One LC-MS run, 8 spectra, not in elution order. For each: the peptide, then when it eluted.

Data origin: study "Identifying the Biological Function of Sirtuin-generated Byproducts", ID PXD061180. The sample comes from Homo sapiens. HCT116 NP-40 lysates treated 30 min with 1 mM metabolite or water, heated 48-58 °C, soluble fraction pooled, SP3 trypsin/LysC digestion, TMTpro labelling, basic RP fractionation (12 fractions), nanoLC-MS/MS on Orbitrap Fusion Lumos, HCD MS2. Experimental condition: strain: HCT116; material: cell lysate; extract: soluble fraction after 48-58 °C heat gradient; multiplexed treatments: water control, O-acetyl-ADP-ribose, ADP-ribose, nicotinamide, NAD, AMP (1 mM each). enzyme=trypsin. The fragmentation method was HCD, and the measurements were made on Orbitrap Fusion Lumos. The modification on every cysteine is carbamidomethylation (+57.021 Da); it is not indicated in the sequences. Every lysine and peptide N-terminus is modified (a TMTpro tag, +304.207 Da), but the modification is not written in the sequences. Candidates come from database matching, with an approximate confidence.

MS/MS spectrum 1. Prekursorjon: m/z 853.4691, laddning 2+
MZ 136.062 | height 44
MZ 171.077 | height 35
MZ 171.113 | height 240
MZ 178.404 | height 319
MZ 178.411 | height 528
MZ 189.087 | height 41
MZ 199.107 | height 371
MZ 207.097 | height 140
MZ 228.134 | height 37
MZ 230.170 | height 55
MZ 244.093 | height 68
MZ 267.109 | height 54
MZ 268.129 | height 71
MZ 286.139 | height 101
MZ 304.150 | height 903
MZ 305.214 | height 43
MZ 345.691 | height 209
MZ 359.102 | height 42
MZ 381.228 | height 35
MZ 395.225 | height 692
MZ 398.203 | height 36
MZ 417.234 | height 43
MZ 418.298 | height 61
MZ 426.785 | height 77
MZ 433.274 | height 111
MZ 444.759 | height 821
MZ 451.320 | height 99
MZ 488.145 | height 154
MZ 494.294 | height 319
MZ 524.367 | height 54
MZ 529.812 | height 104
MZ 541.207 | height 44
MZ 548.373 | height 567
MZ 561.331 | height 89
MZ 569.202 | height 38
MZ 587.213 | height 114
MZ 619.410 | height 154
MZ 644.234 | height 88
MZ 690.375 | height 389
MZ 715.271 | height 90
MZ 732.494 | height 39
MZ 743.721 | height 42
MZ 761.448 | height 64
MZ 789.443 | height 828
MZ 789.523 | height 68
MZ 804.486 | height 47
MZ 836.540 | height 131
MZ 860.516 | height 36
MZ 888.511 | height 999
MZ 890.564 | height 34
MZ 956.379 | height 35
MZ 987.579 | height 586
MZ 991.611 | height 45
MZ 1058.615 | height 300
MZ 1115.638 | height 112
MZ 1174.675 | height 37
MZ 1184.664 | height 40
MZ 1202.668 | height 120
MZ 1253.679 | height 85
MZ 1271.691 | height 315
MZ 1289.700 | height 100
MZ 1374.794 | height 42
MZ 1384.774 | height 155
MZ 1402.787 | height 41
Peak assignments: 171.113 (internal VA) | 189.087 (y2-H2O) | 199.107 (internal PT) | 207.097 (y2) | 228.134 (internal VAG) | 286.139 (y3-H2O) | 304.150 (y3) | 305.214 (cleaved tag) | 417.234 (y4) | 433.274 (b1) | 561.331 (b2) | 690.375 (b3) | 761.448 (a4) | 789.443 (b4) | 860.516 (a5) | 888.511 (b5) | 987.579 (b6) | 1058.615 (b7) | 1115.638 (b8) | 1174.675 (a9) | 1184.664 (b9-H2O) | 1202.668 (b9) | 1271.691 (b10-H2O) | 1289.700 (b10) | 1374.794 (a11) | 1384.774 (b11-H2O) | 1402.787 (b11)
Proposed peptide: QQEVVVAGSSLPTS 99%
Retention time: 34.3 min

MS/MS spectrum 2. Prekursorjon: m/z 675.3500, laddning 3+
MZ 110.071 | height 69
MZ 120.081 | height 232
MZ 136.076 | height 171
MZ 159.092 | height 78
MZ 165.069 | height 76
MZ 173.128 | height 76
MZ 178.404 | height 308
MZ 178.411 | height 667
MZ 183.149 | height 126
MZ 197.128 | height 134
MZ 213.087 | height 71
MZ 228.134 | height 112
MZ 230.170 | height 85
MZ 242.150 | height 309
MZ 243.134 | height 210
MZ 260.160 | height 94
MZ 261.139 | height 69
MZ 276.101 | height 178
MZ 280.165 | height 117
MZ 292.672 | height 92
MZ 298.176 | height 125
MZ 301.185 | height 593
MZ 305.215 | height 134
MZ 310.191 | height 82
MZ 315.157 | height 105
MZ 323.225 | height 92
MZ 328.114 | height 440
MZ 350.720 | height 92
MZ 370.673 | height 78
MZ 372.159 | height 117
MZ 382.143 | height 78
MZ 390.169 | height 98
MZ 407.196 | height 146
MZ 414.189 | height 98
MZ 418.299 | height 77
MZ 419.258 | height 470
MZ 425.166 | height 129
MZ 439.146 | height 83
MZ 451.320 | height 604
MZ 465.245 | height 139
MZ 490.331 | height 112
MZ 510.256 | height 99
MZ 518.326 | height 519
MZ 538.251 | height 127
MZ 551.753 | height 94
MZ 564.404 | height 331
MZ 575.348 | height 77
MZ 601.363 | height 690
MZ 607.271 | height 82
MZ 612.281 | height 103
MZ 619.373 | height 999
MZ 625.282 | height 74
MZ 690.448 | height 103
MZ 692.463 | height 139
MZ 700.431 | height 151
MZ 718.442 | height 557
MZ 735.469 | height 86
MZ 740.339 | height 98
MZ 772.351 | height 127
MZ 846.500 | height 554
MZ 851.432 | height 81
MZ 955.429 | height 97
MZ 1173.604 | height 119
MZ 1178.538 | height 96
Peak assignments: 120.081 (imm. F) | 213.087 (internal PD) | 228.134 (internal VQ) | 242.150 (y2-H2O) | 243.134 (y2-NH3) | 260.160 (y2) | 276.101 (internal M[Oxidation]Q) | 280.165 (internal PIS-H2O) | 298.176 (internal PIS) | 305.215 (cleaved tag) | 328.114 (internal PDD) | 382.143 (internal SFM[Oxidation]) | 390.169 (y3-NH3) | 407.196 (y3) | 419.258 (b1) | 425.166 (internal PDDP) | 490.331 (a2) | 518.326 (b2) | 538.251 (internal PDDPI) | 601.363 (b3-H2O) | 619.373 (b3) | 625.282 (internal PDDPIS) | 690.448 (a4) | 700.431 (b4-H2O) | 718.442 (b4) | 846.500 (b5) | 851.432 (y7) | 1173.604 (b8) | 1178.538 (y10)
Proposed peptide: NVTVQPDDPISFM[Oxidation]QL 99%
Retention time: 79.3 min

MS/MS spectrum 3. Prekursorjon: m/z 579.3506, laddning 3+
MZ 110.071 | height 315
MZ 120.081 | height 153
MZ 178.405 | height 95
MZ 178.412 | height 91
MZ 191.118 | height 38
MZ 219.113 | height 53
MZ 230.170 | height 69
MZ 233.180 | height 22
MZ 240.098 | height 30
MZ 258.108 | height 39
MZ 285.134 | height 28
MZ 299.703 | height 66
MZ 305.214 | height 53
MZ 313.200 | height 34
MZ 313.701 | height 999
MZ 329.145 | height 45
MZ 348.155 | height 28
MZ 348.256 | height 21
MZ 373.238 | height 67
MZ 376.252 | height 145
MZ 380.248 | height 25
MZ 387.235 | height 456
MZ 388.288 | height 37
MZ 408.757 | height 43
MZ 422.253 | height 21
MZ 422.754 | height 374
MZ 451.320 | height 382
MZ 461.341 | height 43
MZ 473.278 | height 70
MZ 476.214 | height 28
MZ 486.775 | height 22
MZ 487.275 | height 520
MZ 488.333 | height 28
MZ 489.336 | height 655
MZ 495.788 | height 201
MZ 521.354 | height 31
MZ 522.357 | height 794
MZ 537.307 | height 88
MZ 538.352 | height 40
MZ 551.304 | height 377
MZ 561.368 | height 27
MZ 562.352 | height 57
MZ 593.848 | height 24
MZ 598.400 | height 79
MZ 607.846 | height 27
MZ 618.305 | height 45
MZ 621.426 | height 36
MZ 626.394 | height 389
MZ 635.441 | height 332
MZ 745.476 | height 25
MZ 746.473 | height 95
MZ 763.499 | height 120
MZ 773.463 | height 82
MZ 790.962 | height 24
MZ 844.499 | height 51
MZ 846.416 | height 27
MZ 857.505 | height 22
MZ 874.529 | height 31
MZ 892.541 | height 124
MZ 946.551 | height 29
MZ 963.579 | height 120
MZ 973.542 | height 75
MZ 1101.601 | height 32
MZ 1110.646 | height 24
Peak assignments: 110.071 (imm. H) | 120.081 (imm. F) | 191.118 (internal FA-CO) | 219.113 (internal FA) | 240.098 (internal EQ-H2O) | 258.108 (internal EQ) | 285.134 (internal HF) | 305.214 (cleaved tag) | 313.701 (b3^2) | 329.145 (internal AEQ) | 348.155 (internal FAE) | 348.256 (a1) | 376.252 (b1) | 387.235 (b4^2) | 422.754 (b5^2) | 451.320 (y1) | 461.341 (a2) | 476.214 (internal FAEQ) | 487.275 (b6^2) | 489.336 (b2) | 522.357 (y2) | 551.304 (b7^2) | 598.400 (a3) | 607.846 (b8^2) | 626.394 (b3) | 635.441 (y3) | 746.473 (y4-NH3) | 763.499 (y4) | 773.463 (b4) | 844.499 (b5) | 874.529 (y5-H2O) | 892.541 (y5) | 946.551 (y6-NH3) | 963.579 (y6) | 973.542 (b6) | 1101.601 (b7) | 1110.646 (y7)
Proposed peptide: AIHFAEQIAK 99%
Retention time: 38.6 min

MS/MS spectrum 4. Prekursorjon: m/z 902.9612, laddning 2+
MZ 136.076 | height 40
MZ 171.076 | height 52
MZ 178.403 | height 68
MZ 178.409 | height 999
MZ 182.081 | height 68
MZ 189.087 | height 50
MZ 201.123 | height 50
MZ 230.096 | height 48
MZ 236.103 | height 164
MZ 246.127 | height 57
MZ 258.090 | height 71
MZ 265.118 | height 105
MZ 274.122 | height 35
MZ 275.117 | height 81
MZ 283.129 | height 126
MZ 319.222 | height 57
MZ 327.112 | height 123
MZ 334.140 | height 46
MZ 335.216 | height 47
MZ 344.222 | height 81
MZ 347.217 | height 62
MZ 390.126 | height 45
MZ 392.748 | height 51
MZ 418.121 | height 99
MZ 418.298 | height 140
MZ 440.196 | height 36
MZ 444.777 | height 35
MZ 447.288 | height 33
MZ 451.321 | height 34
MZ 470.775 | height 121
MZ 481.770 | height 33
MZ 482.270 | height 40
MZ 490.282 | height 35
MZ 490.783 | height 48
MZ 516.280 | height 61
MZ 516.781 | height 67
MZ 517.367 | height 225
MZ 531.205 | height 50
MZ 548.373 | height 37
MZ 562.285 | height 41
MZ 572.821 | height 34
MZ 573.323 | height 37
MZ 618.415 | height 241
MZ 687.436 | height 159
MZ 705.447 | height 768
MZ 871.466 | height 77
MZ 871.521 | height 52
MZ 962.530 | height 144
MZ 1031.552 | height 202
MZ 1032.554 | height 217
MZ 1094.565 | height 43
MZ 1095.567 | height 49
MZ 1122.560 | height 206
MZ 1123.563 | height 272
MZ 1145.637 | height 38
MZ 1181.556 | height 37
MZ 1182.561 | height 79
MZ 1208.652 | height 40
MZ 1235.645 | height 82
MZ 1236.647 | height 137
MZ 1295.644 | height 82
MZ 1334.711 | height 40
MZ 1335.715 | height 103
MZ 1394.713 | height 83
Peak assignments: 136.076 (imm. Y) | 182.081 (y1) | 265.118 (y2-H2O) | 283.129 (y2) | 418.121 (internal PCC) | 418.298 (b1) | 517.367 (b2) | 531.205 (internal PCCI) | 618.415 (b3) | 687.436 (b4-H2O) | 705.447 (b4) | 962.530 (b6) | 1094.565 (a7) | 1095.567 (a7 13C) | 1122.560 (b7) | 1123.563 (b7 13C) | 1235.645 (b8) | 1334.711 (b9)
Proposed peptide: LVTSPCCIVTSTY 99%
Retention time: 68.1 min

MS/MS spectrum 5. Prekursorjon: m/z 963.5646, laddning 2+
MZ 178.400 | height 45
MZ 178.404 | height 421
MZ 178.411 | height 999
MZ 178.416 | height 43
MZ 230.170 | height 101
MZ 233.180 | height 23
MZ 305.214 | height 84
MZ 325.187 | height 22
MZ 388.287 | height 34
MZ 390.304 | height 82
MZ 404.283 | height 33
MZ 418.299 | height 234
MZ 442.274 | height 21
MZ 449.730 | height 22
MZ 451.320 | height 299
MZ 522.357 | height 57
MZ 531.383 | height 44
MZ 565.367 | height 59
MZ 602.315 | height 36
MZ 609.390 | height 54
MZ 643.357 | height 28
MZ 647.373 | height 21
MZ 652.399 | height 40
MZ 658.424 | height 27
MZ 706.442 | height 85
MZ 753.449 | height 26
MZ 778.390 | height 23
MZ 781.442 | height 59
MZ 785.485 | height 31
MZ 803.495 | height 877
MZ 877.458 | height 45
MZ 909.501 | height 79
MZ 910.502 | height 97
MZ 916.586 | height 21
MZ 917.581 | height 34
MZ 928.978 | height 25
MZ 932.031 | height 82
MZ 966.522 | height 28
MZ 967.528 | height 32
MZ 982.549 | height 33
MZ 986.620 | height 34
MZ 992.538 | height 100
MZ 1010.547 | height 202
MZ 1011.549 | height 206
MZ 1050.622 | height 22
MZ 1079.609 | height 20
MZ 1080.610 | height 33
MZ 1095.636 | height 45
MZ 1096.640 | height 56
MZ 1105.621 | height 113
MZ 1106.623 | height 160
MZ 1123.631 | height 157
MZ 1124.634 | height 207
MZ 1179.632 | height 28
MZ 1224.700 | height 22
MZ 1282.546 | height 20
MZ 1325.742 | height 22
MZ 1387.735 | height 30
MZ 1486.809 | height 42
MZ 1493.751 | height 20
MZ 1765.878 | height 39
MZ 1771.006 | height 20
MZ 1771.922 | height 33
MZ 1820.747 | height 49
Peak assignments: 305.214 (cleaved tag) | 390.304 (a1) | 418.299 (b1) | 451.320 (y1) | 522.357 (y2) | 565.367 (b2) | 609.390 (y3) | 652.399 (b3) | 706.442 (y4) | 753.449 (a4) | 781.442 (b4) | 785.485 (y5-H2O) | 803.495 (y5) | 909.501 (b5) | 916.586 (y6) | 982.549 (a6) | 992.538 (b6-H2O) | 1010.547 (b6) | 1011.549 (b6 13C) | 1095.636 (a7) | 1096.640 (a7 13C) | 1105.621 (b7-H2O) | 1123.631 (b7) | 1124.634 (b7 13C) | 1387.735 (b10-NH3)
Proposed peptide: IFSEQTIPPSAK 99%
Retention time: 48.7 min

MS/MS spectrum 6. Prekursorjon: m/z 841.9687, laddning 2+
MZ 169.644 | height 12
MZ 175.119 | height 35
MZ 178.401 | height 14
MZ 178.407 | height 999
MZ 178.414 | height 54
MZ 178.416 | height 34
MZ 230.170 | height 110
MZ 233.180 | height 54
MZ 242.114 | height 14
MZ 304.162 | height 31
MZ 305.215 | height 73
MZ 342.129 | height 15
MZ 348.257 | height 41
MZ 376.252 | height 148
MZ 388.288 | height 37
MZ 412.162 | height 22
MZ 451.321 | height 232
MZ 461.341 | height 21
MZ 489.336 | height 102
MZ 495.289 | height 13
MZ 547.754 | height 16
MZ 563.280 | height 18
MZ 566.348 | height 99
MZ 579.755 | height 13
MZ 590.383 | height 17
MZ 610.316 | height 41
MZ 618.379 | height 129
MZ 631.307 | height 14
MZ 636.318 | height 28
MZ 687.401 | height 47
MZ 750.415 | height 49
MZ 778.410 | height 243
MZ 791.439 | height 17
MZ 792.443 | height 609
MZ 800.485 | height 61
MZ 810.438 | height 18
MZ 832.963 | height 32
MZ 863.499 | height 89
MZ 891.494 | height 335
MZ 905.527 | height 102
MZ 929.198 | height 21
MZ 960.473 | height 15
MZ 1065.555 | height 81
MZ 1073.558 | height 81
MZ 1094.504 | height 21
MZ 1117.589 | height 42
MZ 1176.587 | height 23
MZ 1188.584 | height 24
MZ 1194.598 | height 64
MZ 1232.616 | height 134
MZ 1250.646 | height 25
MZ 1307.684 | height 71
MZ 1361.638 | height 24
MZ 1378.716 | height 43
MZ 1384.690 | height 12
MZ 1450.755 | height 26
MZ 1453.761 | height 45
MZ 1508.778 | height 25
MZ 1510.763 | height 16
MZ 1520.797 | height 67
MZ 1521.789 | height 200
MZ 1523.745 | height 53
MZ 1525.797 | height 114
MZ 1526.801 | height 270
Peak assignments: 305.215 (cleaved tag) | 342.129 (internal PED) | 348.257 (a1) | 376.252 (b1) | 451.321 (y1) | 461.341 (a2) | 489.336 (b2) | 566.348 (y2) | 590.383 (a3) | 618.379 (b3) | 750.415 (a4) | 778.410 (b4) | 792.443 (y4) | 832.963 (precursor-H2O^2) | 863.499 (a5) | 891.494 (b5) | 905.527 (y5) | 1065.555 (y6) | 1117.589 (b7) | 1176.587 (y7-H2O) | 1194.598 (y7) | 1232.616 (b8) | 1307.684 (y8)
Proposed peptide: ALECLPEDK 99%
Retention time: 33.7 min

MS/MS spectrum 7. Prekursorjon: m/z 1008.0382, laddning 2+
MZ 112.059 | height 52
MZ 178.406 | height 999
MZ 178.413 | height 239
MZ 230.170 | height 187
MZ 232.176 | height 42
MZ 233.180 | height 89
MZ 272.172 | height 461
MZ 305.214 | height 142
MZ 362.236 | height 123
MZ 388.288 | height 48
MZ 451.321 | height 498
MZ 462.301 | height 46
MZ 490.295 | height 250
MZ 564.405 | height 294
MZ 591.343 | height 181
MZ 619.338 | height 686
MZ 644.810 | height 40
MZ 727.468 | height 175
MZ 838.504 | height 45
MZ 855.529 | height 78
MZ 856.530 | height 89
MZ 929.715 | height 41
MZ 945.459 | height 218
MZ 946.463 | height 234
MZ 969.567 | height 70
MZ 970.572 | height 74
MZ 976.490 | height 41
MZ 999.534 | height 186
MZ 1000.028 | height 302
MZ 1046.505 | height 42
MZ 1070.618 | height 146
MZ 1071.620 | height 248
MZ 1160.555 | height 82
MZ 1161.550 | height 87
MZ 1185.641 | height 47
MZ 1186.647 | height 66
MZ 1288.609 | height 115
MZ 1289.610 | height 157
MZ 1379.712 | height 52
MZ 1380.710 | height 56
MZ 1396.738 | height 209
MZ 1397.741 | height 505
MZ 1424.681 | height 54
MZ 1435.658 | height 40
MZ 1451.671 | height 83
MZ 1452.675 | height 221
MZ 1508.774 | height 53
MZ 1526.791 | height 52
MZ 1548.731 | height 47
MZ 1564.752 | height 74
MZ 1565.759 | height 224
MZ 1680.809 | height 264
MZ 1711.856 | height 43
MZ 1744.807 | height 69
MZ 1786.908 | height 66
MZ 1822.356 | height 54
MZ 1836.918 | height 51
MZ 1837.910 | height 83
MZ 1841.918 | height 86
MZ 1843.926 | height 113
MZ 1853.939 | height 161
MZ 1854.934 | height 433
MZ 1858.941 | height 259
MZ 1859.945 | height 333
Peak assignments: 305.214 (cleaved tag) | 362.236 (b1) | 451.321 (y1) | 462.301 (a2) | 490.295 (b2) | 564.405 (y2) | 591.343 (a3) | 619.338 (b3) | 727.468 (y3) | 838.504 (y4-NH3) | 855.529 (y4) | 945.459 (b6) | 946.463 (b6 13C) | 969.567 (y5) | 970.572 (y5 13C) | 999.534 (precursor-NH3^2) | 1000.028 (precursor-NH3^2 13C) | 1046.505 (b7) | 1070.618 (y6) | 1160.555 (b8) | 1161.550 (b8 13C) | 1185.641 (y7) | 1186.647 (y7 13C) | 1288.609 (b9) | 1289.610 (b9 13C) | 1379.712 (y9-NH3) | 1380.710 (y9-NH3 13C) | 1396.738 (y9) | 1451.671 (b10) | 1564.752 (b11)
Proposed peptide: GQEPNDTNQYLK 99%
Retention time: 17.7 min

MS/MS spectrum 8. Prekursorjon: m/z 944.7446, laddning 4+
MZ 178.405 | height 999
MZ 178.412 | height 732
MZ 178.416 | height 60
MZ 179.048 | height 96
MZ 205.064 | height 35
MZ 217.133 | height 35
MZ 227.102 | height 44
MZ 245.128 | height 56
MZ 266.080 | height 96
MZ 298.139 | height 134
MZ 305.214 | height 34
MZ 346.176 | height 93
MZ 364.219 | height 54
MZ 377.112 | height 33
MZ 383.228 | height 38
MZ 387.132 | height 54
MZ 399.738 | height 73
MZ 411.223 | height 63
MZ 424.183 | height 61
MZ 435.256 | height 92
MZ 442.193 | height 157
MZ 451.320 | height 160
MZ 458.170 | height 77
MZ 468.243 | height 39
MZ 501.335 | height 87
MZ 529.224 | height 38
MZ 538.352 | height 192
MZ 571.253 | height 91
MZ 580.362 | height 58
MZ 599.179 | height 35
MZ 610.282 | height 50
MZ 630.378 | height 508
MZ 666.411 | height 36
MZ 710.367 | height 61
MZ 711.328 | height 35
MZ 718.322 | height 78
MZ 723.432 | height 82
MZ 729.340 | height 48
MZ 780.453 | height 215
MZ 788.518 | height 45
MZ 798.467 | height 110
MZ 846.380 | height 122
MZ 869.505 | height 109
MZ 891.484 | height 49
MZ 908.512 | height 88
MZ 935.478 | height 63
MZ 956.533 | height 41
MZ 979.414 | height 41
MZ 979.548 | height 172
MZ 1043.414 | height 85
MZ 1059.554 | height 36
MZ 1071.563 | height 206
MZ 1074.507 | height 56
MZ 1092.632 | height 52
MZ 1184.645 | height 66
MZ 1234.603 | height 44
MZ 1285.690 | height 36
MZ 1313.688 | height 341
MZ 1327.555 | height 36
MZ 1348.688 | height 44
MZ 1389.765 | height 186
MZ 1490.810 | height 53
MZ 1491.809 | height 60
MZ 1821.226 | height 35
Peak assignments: 298.139 (internal EPA) | 305.214 (cleaved tag) | 346.176 (internal PFT) | 411.223 (internal PEAI) | 442.193 (internal PTDQ) | 451.320 (y1) | 501.335 (b2) | 529.224 (internal PTDQS) | 538.352 (y2) | 630.378 (b3) | 666.411 (y3) | 723.432 (y4) | 780.453 (y5) | 798.467 (b5) | 869.505 (b6) | 891.484 (y6-NH3) | 908.512 (y6) | 956.533 (b7) | 979.548 (y7) | 1059.554 (y18^2) | 1071.563 (b8) | 1092.632 (y8) | 1184.645 (b9) | 1285.690 (a10) | 1313.688 (b10) | 1389.765 (y11) | 1490.810 (y12) | 1491.809 (y12 13C)
Proposed peptide: PVEPAASDLEPFTPTDQSVTPEAIAQGGQSK 99%
Retention time: 76.2 min